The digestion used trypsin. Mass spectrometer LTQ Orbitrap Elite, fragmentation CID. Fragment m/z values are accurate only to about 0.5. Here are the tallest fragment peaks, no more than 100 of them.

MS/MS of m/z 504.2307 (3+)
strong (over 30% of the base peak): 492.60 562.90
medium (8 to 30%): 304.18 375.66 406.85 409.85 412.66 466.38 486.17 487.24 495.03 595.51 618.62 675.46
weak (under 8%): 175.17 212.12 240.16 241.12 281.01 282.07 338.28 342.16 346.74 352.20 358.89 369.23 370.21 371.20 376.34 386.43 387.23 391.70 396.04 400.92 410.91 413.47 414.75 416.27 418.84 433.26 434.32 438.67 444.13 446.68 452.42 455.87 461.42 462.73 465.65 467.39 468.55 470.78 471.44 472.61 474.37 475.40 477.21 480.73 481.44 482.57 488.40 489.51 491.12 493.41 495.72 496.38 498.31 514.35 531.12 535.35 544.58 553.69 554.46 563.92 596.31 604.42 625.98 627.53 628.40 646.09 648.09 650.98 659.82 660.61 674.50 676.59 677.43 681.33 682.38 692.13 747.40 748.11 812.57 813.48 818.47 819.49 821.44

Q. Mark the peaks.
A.
304.18 → y2 +ER
433.26 → y3 +E
675.46 → y5 +IE
812.57 → y6 +H
406.85 → y6++
470.78 → y7++ +Q
514.35 → y8++ +S
562.90 → y9++ +P
375.66 → y9+++
627.53 → y10++ +E
387.23 → b3 +QEE
241.12 → b2-NH3
369.23 → b3-H2O
681.33 → b6-H2O
409.85 → b7-H2O++
595.51 → b10-H2O++
466.38 → b8-H2O++ or b4-H2O
618.62 → y10-H2O++ or y10-NH3++
676.59 → y5 isotope
682.38 → b6-H2O isotope
813.48 → y6 isotope

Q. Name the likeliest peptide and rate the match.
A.
- QEEPSQHIEEER (almost certain)

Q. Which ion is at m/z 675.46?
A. The peak at m/z 675.46 is assigned to y5, which represents the last 5 residues (IEEER), charge 1+.

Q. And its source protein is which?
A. SPOR domain-containing protein (KRM00_003482, A0AAN6A7H7), residues 513 to 524; the same sequence is also encoded elsewhere (other genes: 6).

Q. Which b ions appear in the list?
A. b3.